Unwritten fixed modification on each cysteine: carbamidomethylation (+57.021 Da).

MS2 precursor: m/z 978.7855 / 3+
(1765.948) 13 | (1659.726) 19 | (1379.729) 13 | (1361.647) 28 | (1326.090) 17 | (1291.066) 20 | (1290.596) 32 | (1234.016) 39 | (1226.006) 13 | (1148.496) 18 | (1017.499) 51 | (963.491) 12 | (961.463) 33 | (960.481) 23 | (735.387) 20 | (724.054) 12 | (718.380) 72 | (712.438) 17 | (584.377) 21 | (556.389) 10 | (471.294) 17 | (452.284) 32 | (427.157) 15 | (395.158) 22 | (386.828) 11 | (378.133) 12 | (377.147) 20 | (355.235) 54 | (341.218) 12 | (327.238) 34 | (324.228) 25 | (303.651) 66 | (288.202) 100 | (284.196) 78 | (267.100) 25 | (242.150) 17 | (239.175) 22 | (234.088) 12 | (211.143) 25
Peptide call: GLLALGDYMN[+0.9840]VQCHACIGGTNVGEDIR, less likely / GLLALGDYMNVQ[+0.9840]CHACIGGTNVGEDIR, less likely
The site of the modification is ambiguous.
Neutral mass: 2933.335 Da
Matched peaks (first sequence): [(242.150, "int. ALG"), (284.196, "b3"), (288.202, "y2"), (327.238, "a4"), (355.235, "b4"), (960.481, "y9"), (1017.499, "y10"), (1234.016, "y22(2+)"), (1290.596, "y12"), (1326.090, "y24(2+)"), (1361.647, "y13")]

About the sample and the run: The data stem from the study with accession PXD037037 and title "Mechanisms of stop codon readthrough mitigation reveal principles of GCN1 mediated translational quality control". Species in the dataset: Caenorhabditis elegans and Homo sapiens. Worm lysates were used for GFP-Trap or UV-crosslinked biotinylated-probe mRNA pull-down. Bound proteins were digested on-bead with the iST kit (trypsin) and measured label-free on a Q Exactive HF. Enzyme: trypsin. How were the spectra acquired? On Q Exactive HF, using HCD.